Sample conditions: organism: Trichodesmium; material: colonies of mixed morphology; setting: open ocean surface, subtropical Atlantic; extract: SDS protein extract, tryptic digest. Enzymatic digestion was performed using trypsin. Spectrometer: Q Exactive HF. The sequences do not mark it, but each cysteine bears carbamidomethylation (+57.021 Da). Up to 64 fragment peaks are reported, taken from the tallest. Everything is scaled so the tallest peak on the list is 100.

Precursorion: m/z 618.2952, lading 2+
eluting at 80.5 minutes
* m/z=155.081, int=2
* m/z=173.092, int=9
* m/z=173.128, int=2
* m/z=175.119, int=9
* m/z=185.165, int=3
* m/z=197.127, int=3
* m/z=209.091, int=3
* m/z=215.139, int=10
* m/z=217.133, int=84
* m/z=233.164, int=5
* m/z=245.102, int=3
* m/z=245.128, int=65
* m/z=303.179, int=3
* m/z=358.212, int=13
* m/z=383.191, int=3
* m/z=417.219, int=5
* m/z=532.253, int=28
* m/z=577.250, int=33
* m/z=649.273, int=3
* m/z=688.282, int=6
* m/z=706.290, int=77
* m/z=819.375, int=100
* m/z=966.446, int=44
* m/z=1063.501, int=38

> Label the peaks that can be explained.
ion	m/z
y1	175.119
y3	303.179
y5	577.250
y6	706.290
y8	966.446
y9	1063.501
y9++	532.253
b2	173.092
b7	819.375
y6-H2O	688.282
b2-H2O	155.081
int. PF-CO	217.133
int. PF	245.128
int. PFI	358.212

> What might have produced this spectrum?
ATPFIECNGAR
Confidence: confident, 99%